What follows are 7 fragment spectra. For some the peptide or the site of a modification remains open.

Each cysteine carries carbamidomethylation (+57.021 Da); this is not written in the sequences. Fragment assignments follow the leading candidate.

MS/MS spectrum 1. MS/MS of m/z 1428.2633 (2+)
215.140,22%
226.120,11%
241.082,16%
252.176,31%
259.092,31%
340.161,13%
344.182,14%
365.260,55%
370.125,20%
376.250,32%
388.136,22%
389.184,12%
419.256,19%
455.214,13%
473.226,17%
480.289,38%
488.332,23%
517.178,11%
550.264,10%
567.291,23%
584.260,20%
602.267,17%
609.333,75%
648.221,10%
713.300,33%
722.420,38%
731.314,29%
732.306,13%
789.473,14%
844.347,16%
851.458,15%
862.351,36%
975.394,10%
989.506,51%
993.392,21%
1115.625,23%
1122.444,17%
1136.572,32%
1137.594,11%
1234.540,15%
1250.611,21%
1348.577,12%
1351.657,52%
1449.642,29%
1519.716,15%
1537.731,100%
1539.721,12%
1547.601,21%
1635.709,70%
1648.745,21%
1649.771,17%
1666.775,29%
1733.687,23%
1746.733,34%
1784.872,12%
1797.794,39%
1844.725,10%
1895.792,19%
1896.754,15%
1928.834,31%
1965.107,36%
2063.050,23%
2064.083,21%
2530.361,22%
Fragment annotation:
488.33,y4
789.47,y7
1115.63,y11
2063.05,y19
1965.11,y19-H3PO4
Suggested sequence: LLPNQNLPLDITLQS[Phospho]PTGAGPFPPIR[Label:13C(6)] - low

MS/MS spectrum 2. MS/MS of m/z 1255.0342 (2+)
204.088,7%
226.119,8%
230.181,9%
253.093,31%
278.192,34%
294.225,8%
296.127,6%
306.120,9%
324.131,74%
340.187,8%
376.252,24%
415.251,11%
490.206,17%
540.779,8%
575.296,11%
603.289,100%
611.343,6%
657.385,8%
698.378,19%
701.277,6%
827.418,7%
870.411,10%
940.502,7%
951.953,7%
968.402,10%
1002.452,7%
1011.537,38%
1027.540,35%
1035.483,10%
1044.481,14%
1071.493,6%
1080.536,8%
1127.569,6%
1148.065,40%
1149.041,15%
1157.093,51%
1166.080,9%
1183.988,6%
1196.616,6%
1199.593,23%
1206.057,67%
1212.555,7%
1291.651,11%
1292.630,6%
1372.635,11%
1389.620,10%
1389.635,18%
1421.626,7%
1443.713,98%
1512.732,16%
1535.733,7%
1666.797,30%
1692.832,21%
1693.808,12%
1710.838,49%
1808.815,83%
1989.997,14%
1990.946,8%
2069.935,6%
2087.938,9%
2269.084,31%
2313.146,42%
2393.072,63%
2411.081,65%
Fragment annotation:
294.23,y2
611.34,y5
698.38,y6
827.42,y7
940.50,y8
1027.54,y9
1199.59,y11
1443.71,y13
1808.82,y16
253.09,b2
324.13,b3
701.28,b6
1512.73,y14-H3PO4
1710.84,y16-H3PO4
1990.95,y18-H3PO4
2087.94,y19-H3PO4
1044.48,y19-H3PO4²⁺
306.12,b3-H2O
490.21,b5-H3PO4
603.29,b6-H3PO4
968.40,b9-H3PO4
1206.06,parent-H3PO4²⁺
Suggested sequence: DHAPS[Phospho]IPTS[Phospho]PFGDSLESSTELR[Label:13C(6)] - fairly high

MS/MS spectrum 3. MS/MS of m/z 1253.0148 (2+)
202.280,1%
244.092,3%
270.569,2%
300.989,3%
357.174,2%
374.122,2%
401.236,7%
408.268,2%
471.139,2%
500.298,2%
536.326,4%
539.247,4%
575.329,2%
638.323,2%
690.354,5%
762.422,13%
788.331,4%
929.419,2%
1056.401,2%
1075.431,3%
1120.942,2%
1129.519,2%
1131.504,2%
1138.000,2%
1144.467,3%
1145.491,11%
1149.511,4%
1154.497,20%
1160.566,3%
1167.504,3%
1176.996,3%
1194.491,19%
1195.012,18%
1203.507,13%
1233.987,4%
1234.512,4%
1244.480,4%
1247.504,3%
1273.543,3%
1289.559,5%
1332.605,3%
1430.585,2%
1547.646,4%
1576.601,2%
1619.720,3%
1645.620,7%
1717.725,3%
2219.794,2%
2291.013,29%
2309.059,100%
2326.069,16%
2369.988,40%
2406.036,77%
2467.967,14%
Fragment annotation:
408.27,y3
536.33,y4
762.42,y6
929.42,y7
1129.52,y9
1430.59,y12
1717.73,y15
788.33,b6
1075.43,b9
1247.50,b11
1576.60,b14
1160.57,y10-H3PO4
1332.61,y12-H3PO4
1619.72,y15-H3PO4
575.33,b5-H3PO4
690.35,b6-H3PO4
1149.51,b11-H3PO4
1645.62,b15-H3PO4
1244.48,parent-NH3²⁺
Suggested sequence: T[Phospho]LR[Label:13C(6)]ESDSAEGDEAES[Phospho]PEQQVR[Label:13C(6)] - low / TLR[Label:13C(6)]ES[Phospho]DSAEGDEAES[Phospho]PEQQVR[Label:13C(6)] - very low

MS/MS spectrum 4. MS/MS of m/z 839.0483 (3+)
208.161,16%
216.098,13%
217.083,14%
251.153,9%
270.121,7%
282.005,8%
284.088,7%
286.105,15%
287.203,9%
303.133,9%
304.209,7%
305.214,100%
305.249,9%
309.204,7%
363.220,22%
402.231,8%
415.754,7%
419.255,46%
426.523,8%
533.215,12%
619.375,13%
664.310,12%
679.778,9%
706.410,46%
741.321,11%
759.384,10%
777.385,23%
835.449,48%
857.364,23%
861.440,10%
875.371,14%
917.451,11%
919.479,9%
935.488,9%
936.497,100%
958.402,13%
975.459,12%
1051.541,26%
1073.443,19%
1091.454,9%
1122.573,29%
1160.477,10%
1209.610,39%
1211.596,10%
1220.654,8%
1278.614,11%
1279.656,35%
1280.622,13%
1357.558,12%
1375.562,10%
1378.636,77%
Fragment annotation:
208.16,y2
305.21,y3
419.26,y4
619.38,y6
706.41,y7
835.45,y8
936.50,y9
1122.57,y10
1209.61,y11
217.08,b2
875.37,b7
1091.45,b9
287.20,y3-H2O
402.23,y4-NH3
919.48,y9-NH3
664.31,b6-H3PO4
857.36,b7-H2O
958.40,b8-H2O
1073.44,b9-H2O
1160.48,b10-H2O
1375.56,b12-H2O
216.10,internal SQ
251.15,internal HL
303.13,internal SQS
Suggested sequence: ESQS[Phospho]HLLTDSQSWTESSINPGK[Label:2H(4)] - fairly high / ES[Phospho]QSHLLTDSQSWTESSINPGK[Label:2H(4)] - very low

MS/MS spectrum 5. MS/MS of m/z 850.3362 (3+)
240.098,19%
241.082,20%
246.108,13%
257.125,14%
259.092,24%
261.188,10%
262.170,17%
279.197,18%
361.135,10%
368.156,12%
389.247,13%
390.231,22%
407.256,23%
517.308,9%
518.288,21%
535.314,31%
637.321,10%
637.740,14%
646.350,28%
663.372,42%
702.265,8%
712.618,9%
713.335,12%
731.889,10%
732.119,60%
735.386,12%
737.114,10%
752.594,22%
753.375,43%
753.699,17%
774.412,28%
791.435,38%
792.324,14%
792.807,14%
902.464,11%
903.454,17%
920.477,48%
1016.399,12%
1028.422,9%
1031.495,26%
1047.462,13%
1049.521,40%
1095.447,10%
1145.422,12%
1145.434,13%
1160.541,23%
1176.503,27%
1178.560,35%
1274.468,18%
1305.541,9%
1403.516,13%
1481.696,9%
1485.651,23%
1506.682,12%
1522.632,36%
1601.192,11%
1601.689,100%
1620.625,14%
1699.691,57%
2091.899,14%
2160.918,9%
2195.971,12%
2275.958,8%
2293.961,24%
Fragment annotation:
279.20,y2
407.26,y3
535.31,y4
663.37,y5
791.44,y6
920.48,y7
1049.52,y8
1178.56,y9
1095.45,y17²⁺
246.11,b3
261.19,y2-H2O
262.17,y2-NH3
389.25,y3-H2O
390.23,y3-NH3
517.31,y4-H2O
518.29,y4-NH3
646.35,y5-NH3
774.41,y6-NH3
902.46,y7-H2O
903.45,y7-NH3
1160.54,y9-H2O
2091.90,y17-H3PO4
Suggested sequence: SASNGS[Phospho]K[Label:2H(4)]TDT[Phospho]EEEEEQQQQQK[Label:2H(4)] - low / SASNGSK[Label:2H(4)]T[Phospho]DT[Phospho]EEEEEQQQQQK[Label:2H(4)] - very low / SASNGS[Phospho]K[Label:2H(4)]T[Phospho]DTEEEEEQQQQQK[Label:2H(4)] - very low

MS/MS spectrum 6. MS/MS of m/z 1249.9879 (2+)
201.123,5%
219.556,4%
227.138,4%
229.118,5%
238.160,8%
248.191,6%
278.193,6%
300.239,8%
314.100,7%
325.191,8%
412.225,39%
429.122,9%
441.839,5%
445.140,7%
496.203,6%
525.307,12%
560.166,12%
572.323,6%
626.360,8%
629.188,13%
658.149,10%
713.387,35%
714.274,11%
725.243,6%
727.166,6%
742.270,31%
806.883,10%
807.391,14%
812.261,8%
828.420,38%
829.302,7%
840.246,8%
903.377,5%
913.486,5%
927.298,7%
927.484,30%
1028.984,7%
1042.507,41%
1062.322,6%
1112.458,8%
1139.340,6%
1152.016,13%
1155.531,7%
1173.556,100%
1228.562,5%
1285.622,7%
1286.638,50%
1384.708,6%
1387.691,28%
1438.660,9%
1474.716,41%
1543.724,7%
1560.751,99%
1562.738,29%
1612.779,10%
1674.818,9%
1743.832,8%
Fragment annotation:
238.16,y2
325.19,y3
412.23,y4
525.31,y5
626.36,y6
713.39,y7
828.42,y8
927.48,y9
1042.51,y10
1173.56,y11
1286.64,y12
1387.69,y13
1474.72,y14
1674.82,y16
658.15,b5
1155.53,y11-H2O
1543.72,y15-H2O
1743.83,y17-H3PO4
445.14,b4-H3PO4
560.17,b5-H3PO4
727.17,b6-H3PO4
840.25,b7-H3PO4
927.30,b8-H3PO4
201.12,internal IS
Suggested sequence: MDS[Phospho]EDS[Phospho]ISSTIMDVDSTISSGR[Label:13C(6)] - fairly high / MDS[Phospho]EDSIS[Phospho]STIMDVDSTISSGR[Label:13C(6)] - very low

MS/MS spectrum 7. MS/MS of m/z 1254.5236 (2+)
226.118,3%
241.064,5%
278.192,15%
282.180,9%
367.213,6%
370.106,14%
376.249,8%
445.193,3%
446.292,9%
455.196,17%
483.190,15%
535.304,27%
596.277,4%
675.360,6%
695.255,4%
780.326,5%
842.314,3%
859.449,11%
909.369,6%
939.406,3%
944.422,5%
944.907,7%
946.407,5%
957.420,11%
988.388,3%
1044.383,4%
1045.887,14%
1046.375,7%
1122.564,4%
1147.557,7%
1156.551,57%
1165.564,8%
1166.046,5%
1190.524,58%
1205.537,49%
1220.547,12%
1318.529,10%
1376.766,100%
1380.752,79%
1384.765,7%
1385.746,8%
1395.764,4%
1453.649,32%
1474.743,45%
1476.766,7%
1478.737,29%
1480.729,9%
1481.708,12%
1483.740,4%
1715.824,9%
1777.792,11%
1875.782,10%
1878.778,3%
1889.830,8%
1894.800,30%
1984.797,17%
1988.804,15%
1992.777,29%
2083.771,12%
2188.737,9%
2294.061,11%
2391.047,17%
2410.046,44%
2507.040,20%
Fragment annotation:
367.21,y3
535.30,y5
957.42,y9
1318.53,y12
695.26,b6
842.31,b7
1190.52,b9
675.36,y7-H3PO4
859.45,y9-H3PO4
939.41,y9-H2O
1220.55,y12-H3PO4
1715.82,y15-H3PO4
1453.65,b12-H3PO4
1875.78,b16-H3PO4
1205.54,parent-H3PO4²⁺
Suggested sequence: SSEFEDFWR[Label:13C(6)]PPS[Phospho]PSAS[Phospho]PASEK[Label:2H(4)] - fairly high

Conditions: The sample was sourced from Homo sapiens. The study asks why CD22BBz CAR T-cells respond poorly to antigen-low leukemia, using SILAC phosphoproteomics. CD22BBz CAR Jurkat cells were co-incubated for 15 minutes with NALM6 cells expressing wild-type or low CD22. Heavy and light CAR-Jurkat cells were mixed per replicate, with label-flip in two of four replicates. Proteins were cut into peptides with trypsin. Data acquired on Q Exactive HF-X. These are deconvoluted peaks, so an ion of higher charge, the precursor included, can appear at its 1+ m/z.